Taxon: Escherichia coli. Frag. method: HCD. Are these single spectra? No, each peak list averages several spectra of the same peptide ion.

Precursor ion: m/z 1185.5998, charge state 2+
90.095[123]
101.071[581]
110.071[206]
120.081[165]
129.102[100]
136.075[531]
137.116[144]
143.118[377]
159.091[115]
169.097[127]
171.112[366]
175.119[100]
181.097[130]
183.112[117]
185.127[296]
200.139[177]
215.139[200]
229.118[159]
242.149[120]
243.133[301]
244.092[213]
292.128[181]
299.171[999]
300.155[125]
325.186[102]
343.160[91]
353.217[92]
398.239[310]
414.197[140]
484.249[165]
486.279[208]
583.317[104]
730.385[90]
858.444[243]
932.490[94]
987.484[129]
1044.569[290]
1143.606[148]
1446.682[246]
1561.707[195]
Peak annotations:
- 185.127: y1 +R[Label:13C(6)15N(4)]
- 484.249: y4 +QGN
- 583.317: y5 +V
- 730.385: y6 +F
- 858.444: y8 +GA
- 987.484: y9 +E
- 1446.682: y14
- 171.112: b2 +GI
- 299.171: b3 +Q
- 398.239: b4 +V
- 143.118: a2
- 229.118: VE internal
- 242.149: IQ internal
- 300.155: VEA internal
- 101.071: Q immonium
- 120.081: F immonium
Ranking:
* GIQVVEAINGATTEEGAFVQGNR[Label:13C(6)15N(4)] (prob. 75%)
* GIQVVEAINGATTEEGAFVQNGR[Label:13C(6)15N(4)] (prob. 10%)
The order of two neighbouring residues is in doubt.